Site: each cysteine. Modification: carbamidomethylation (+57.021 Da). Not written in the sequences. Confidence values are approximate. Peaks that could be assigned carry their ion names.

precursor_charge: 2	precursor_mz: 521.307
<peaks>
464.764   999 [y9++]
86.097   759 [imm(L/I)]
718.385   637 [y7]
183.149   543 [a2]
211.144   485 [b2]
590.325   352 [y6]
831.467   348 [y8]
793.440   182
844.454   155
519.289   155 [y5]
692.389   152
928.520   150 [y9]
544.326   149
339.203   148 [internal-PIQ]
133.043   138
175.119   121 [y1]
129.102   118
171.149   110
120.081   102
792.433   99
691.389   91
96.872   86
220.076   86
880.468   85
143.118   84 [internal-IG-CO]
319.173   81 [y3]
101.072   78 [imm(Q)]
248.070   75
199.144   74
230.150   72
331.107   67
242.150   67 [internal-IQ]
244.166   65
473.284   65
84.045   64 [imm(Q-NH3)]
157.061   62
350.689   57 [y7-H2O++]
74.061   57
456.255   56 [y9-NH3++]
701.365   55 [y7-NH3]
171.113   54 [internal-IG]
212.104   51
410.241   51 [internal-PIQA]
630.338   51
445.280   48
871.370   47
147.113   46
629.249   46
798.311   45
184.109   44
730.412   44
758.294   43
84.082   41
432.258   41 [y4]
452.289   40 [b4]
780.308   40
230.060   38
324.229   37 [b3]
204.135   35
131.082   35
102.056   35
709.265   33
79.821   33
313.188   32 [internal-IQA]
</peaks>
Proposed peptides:
* IPIQASIGSR 99%
Mods: none | Molecular formula: C45H80N14O14 | Calculated monoisotopic mass: 1040.5978 Da | Bonds covered: 8 of 9 | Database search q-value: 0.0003

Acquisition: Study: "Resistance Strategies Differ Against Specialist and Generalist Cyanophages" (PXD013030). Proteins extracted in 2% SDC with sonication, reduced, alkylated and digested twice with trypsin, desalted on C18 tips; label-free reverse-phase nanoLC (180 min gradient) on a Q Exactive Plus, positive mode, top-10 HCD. Sample conditions: organism: Synechococcus; treatment: cyanophage infection. The digest was prepared with trypsin. Fragmentation by HCD.